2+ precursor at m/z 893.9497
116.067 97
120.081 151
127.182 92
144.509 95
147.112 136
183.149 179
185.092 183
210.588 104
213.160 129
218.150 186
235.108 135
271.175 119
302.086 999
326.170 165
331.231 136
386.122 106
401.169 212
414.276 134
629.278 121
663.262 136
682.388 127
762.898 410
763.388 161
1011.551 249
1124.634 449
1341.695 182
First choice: FDPSSELDTIGFFIAK [good]
Calculated mass: 1785.8825 Da
Precursor error: +1.3 ppm
Share of listed intensity explained: 47%
Bonds covered: 7 of 15
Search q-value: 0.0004
Order taken from the database: F1-D2, P3-E6, D8-I10, G11-F13
Peak annotations: 147.11 (y1), 218.15 (y2), 331.23 (y3), 682.39 (y6), 1011.55 (y9), 1124.63 (y10), 762.90 (y14(2+)), 663.26 (b6), 235.11 (a2), 185.09 (PS internal), 629.28 (PSSELD internal), 120.08 (imm(F))

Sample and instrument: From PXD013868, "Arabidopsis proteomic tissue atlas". Sample species: Arabidopsis thaliana. Sample details: strain: Columbia-0; genotype: wild type. Proteolysis: trypsin. Acquisition: HCD on Q Exactive HF.